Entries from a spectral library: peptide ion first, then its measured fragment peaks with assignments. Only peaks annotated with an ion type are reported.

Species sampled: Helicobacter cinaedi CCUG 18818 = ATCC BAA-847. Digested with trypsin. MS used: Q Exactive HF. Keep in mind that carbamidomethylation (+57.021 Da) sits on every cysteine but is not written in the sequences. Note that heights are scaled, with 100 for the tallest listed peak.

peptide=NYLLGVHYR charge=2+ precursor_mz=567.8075
110.07 : 8% <imm(H)>, 136.08 : 37% <imm(Y)>, 175.12 : 17% <y1>, 199.18 : 6% <int(LL-CO)>, 227.18 : 2% <int(LL)>, 249.16 : 6% <int(YL-CO)>, 250.12 : 100% <a2>, 261.09 : 6% <b2-NH3>, 277.15 : 3% <int(YL)>, 278.11 : 42% <b2>
294.16 : 7% <int(GVH)>, 301.13 : 5% <int(HY)>, 316.17 : 5% <y5++>, 338.18 : 10% <y2>, 372.71 : 6% <y6++>, 374.17 : 8% <b3-NH3>, 391.20 : 42% <b3>, 407.24 : 4% <int(LGVH)>, 429.25 : 2% <y7++>, 457.22 : 3% <int(GVHY)>
458.21 : 9% <y3-NH3>, 475.24 : 18% <y3>, 574.31 : 8% <y4>, 614.31 : 7% <y5-NH3>, 631.33 : 89% <y5>, 727.39 : 10% <y6-NH3>, 744.42 : 99% <y6>, 840.47 : 7% <y7-NH3>, 857.50 : 72% <y7>
Confidence in the match: 99%

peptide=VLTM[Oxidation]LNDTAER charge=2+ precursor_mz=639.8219
175.12 : 29% <y1>, 185.16 : 61% <a2>, 213.16 : 31% <b2>, 288.12 : 9% <int(DTA)>, 296.20 : 7% <b3-H2O>, 304.16 : 5% <y2>, 314.21 : 8% <b3>, 344.16 : 6% <int(LTM[Oxidation]-H2O)>, 362.17 : 17% <int(LTM[Oxidation])>, 375.20 : 16% <y3>
451.22 : 6% <y8-CH4SO++>, 476.25 : 41% <y4>, 483.22 : 5% <y8++>, 501.75 : 11% <y9-CH4SO++>, 533.75 : 7% <y9++>, 574.32 : 5% <b5>, 581.29 : 7% <y10-H2O++>, 591.28 : 27% <y5>, 630.82 : 18% <precursor-H2O++>, 688.29 : 6% <y6-NH3>
705.32 : 71% <y6>, 801.38 : 9% <y7-NH3>, 818.40 : 100% <y7>, 901.44 : 29% <y8-CH4SO>, 965.44 : 21% <y8>, 1002.48 : 63% <y9-CH4SO>, 1066.48 : 33% <y9>
Confidence in the match: 99%

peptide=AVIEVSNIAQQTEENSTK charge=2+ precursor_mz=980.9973
129.10 : 9% <y1-H2O>, 143.12 : 18% <a2>, 147.11 : 8% <y1>, 171.11 : 28% <b2>, 187.11 : 3% <int(VS)>, 201.12 : 5% <int(EV-CO)>, 202.08 : 5% <int(SN)>, 215.14 : 6% <int(IE-CO)>, 228.13 : 4% <int(NI)>, 229.12 : 3% <int(EV)>
243.13 : 41% <int(IE)>, 248.16 : 7% <y2>, 284.20 : 30% <b3>, 301.15 : 3% <int(VSN)>, 315.17 : 6% <int(SNI)>, 335.19 : 10% <y3>, 342.20 : 20% <int(VIE)>, 385.24 : 15% <a4>, 413.24 : 52% <b4>, 429.23 : 5% <int(IEVS)>
441.27 : 3% <int(VIEV)>, 449.23 : 21% <y4>, 484.31 : 8% <a5>, 512.31 : 11% <b5>, 560.27 : 4% <y5-H2O>, 578.28 : 23% <y5>, 581.33 : 5% <b6-H2O>, 599.34 : 6% <b6>, 689.30 : 4% <y6-H2O>, 695.37 : 5% <b7-H2O>
696.36 : 6% <b7-NH3>, 707.32 : 13% <y6>, 713.38 : 5% <b7>, 790.36 : 4% <y7-H2O>, 791.35 : 3% <y7-NH3>, 808.37 : 29% <y7>, 826.46 : 11% <b8>, 880.48 : 3% <b9-NH3>, 918.41 : 10% <y8-H2O>, 919.39 : 16% <y8-NH3>
936.43 : 21% <y8>, 1046.46 : 7% <y9-H2O>, 1047.46 : 24% <y9-NH3>, 1064.49 : 26% <y9>, 1117.52 : 11% <y10-H2O>, 1118.50 : 10% <y10-NH3>, 1135.53 : 100% <y10>, 1248.60 : 20% <y11>, 1345.61 : 4% <y12-NH3>, 1362.64 : 19% <y12>
1432.65 : 9% <y13-NH3>, 1449.68 : 50% <y13>, 1531.73 : 6% <y14-NH3>, 1548.75 : 13% <y14>, 1677.79 : 7% <y15>
Confidence in the match: 99%